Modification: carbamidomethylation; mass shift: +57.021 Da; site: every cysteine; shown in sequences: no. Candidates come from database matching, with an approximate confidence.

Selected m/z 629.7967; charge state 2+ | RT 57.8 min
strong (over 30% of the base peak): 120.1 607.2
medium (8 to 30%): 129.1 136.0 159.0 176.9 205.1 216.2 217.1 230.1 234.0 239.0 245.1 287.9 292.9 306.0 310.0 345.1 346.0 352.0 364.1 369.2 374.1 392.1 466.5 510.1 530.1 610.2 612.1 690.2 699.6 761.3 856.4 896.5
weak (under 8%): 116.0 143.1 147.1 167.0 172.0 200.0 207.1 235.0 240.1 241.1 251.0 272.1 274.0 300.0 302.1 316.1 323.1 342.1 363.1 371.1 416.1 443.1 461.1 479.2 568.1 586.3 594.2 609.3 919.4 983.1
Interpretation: AGFSAAM[+15.9949]PFESK - 99%
Mods: oxidation on M7; Chemical formula: C56H83N13O18S; Mass error: +7.0 ppm; Explained intensity: 33%; Bonds covered: 4 of 11; From protein: Aminopeptidase (VC_A0813, Q9KLD3); Neutral mass: 1257.579 Da; Order not fixed by the main ion series: A1-M7, F9-E10
Fragment annotation: 147.1 is y1; 234.0 is y2; 510.1 is y4; 607.2 is y5; 216.2 is y2-H2O; 217.1 is y2-NH3; 416.1 is b5-H2O; 129.1 is b2 or y1-H2O; 345.1 is b4-H2O or y3-H2O; 896.5 is y8 or b9; 120.1 is Imm-F

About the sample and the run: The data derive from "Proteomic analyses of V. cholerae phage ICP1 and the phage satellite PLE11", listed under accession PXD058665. The study's record names Vibrio cholerae O1 biovar El Tor str. N16961 and Vibrio phage ICP1_2006_E. Sample details: strain: ICP1_2006_Dha_E deltaCRISPR deltacas2-3; material: purified ICP1 virions; genotype: PLE-negative host; treatment: infection with ICP1_2006_Dha_E deltaCRISPR deltacas2-3 at MOI 2.5. The protein sample was treated with trypsin for digestion. The spectra come from Orbitrap Fusion Lumos, and fragmentation was by HCD. Expect fragment mass errors of up to 0.5 m/z.